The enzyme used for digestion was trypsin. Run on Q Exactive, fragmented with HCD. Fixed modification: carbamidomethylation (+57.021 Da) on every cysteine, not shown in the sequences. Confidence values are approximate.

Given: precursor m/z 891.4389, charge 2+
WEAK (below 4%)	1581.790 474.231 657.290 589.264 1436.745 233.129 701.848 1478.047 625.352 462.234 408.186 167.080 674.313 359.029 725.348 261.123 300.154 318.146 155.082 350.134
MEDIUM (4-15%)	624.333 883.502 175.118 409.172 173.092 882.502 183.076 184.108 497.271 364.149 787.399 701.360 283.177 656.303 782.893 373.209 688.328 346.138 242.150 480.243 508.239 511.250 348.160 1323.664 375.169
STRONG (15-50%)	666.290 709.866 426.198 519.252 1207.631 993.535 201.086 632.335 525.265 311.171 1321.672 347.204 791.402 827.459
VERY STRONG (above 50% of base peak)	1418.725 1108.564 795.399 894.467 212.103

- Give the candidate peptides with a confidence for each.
  EAYPNVDVVYLGDTAR (confidence 0.99)

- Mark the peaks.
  {"y1 +R": 175.118, "y3 +TA": 347.204, "y4 +D": 462.234, "y5 +G": 519.252, "y6 +L": 632.335, "y7 +Y": 795.399, "y8 +V": 894.467, "y9 +V": 993.535, "y9++": 497.271, "y10 +D": 1108.564, "y11 +V": 1207.631, "y12 +N": 1321.672, "y13 +P": 1418.725, "y13++": 709.866, "y14 +Y": 1581.790, "y14++": 791.402, "b2 +EA": 201.086, "b3 +Y": 364.149, "b6 +PNV": 674.313, "y13-NH3++": 701.360, "b2-H2O": 183.076, "b3-H2O": 346.138, "b6-H2O": 656.303, "b6-NH3": 657.290, "a2": 173.092, "int. PN-CO": 184.108, "int. PN": 212.103, "int. YP-CO": 233.129, "int. YP": 261.123, "int. PNV": 311.171, "int. YPN": 375.169, "int. PNVD": 426.198, "int. YPNV": 474.231, "int. PNVDV": 525.265, "int. PNVDVV": 624.333}